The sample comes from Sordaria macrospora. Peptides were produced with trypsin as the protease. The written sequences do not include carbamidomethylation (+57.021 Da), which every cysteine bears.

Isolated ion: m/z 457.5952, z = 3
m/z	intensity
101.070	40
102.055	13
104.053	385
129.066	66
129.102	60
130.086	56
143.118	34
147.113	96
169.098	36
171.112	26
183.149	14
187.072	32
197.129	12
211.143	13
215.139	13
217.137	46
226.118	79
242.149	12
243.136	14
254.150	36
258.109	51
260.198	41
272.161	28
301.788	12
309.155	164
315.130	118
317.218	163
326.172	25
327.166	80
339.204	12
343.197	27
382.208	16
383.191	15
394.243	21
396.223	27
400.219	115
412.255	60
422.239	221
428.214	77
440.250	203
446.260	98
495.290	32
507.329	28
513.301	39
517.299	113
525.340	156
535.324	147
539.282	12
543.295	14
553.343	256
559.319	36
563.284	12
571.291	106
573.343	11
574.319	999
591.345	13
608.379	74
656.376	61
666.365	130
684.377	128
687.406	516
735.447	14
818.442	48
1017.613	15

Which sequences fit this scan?
LPAGTLMLGAEGIK
Confidence in the match: 99%

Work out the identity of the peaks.
101.070 internal AG-CO | 102.055 immonium E | 104.053 immonium M | 129.066 internal AG | 129.102 y1-H2O+ | 130.086 y1-NH3+ | 143.118 internal LG-CO | 147.113 y1+ | 169.098 internal PA | 171.112 internal LG | 183.149 a2+ | 187.072 internal EG | 197.129 internal TL-H2O | 211.143 b2+ | 215.139 internal TL | 226.118 internal PAG | 242.149 internal LGA | 254.150 internal GTL-H2O | 258.109 internal GAE | 260.198 y2+ | 272.161 internal GTL | 315.130 internal GAEG | 317.218 y3+ | 327.166 internal PAGT | 339.204 b4+ | 343.197 internal AGTL | 412.255 a5+ | 422.239 b5-H2O+ | 440.250 b5+ | 446.260 y4+ | 517.299 y5+ | 525.340 a6+ | 535.324 b6-H2O+ | 553.343 b6+ | 571.291 internal PAGTLM | 574.319 y6+ | 656.376 a7+ | 666.365 b7-H2O+ | 684.377 b7+ | 687.406 y7+ | 818.442 y8+

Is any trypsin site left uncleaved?
No site was missed.